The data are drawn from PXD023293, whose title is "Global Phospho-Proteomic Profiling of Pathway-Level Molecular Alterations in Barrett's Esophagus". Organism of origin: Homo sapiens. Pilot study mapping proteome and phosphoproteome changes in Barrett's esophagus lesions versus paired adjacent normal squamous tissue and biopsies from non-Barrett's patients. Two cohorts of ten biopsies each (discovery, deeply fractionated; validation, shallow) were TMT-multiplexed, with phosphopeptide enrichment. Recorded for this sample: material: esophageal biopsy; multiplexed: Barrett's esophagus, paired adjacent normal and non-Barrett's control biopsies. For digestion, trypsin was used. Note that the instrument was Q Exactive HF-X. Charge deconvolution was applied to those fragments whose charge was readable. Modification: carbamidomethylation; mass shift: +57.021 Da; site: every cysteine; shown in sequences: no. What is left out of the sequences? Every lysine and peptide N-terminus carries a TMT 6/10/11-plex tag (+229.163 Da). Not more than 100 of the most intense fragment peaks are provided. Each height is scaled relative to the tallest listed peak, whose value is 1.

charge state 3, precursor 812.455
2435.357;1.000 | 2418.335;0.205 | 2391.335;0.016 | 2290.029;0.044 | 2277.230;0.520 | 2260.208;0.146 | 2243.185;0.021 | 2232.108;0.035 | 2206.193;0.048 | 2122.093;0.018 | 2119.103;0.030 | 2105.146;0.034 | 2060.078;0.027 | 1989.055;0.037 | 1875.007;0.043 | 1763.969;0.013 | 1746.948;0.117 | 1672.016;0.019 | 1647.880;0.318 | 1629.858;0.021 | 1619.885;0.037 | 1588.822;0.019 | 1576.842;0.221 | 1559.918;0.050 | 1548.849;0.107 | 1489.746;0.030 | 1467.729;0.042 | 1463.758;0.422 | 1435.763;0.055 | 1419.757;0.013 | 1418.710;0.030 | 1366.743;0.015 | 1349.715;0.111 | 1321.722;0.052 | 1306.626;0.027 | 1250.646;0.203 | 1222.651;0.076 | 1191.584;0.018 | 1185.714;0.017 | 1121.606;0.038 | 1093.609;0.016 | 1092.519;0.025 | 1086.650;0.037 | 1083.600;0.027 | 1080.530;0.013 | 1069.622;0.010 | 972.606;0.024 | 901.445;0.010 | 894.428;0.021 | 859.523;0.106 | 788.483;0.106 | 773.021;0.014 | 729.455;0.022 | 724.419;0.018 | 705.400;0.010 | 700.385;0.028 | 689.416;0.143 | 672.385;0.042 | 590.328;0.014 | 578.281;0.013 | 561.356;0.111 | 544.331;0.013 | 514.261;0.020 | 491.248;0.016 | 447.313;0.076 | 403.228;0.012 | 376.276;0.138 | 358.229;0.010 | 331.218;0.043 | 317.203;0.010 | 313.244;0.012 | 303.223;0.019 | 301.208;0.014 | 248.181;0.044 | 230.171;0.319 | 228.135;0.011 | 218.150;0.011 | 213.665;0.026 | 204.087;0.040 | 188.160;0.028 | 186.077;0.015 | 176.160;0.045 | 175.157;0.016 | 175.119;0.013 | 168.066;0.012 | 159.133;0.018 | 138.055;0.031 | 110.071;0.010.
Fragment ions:
376.276,y1
447.313,y2
561.356,y3
689.416,y4
788.483,y5
859.523,y6
972.606,y7
1086.650,y8
1185.714,y9
1672.016,y11
2105.146,y15
331.218,b1
491.248,b2
578.281,b3
1121.606,b6
1250.646,b7
1349.715,b8
1463.758,b9
1576.842,b10
1647.880,b11
1746.948,b12
1875.007,b13
1989.055,b14
2060.078,b15
544.331,y3-NH3
672.385,y4-NH3
1069.622,y8-NH3
1629.858,b11-H2O
303.223,a1
1093.609,a6
1222.651,a7
1321.722,a8
1435.763,a9
1548.849,a10
1619.885,a11
2435.357,p
228.135,NL internal
230.171,intact tag
Possible peptides:
- TCSGEKEVNLAVQNAK [99%]
Modifications: only the fixed ones; Calculated mass: 2434.3458 Da; Bond coverage: 14 of 15; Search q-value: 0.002; Protein match: 4-trimethylaminobutyraldehyde dehydrogenase (ALDH9A1, P49189); Location: 44-59; Observed mass: 2434.343 Da; Peptide ends: one end was not made by the enzyme